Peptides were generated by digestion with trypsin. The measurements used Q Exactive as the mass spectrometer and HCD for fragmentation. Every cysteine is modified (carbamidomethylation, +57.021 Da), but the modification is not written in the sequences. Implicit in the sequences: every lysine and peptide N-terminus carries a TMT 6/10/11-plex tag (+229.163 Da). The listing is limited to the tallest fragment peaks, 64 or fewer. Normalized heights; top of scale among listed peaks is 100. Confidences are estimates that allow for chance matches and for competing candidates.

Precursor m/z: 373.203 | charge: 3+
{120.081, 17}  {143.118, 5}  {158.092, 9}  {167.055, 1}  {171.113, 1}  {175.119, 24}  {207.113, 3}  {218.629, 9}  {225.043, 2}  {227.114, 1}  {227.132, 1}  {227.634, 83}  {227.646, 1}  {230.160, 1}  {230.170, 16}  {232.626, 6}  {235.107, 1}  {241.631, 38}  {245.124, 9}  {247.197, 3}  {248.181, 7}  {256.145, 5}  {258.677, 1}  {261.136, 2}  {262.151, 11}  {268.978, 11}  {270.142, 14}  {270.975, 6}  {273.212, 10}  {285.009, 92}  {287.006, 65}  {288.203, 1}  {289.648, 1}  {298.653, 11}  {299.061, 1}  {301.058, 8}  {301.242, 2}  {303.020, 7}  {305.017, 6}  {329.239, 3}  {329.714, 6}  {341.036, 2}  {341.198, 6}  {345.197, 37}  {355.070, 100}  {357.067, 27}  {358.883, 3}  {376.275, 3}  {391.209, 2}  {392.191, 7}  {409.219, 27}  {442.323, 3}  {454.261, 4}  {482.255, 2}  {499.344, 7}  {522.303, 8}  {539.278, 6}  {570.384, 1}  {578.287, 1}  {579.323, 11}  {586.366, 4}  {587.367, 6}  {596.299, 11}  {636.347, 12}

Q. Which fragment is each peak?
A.
175.119  y1 +R
262.151  y2 +S
409.219  y3 +F
522.303  y4 +I
579.323  y5 +G
636.347  y6 +G
345.197  b1 +D
482.255  b2 +H
241.631  b2²⁺
539.278  b3 +G
270.142  b3²⁺
596.299  b4 +G
298.653  b4²⁺
158.092  y1-NH3
245.124  y2-NH3
391.209  y3-H2O
392.191  y3-NH3
232.626  b2-H2O²⁺
261.136  b3-H2O²⁺
578.287  b4-H2O
289.648  b4-H2O²⁺
454.261  a2
120.081  Imm-F
230.170  whole tag

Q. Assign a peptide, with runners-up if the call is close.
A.
#1 DHGGIFSR | 0.99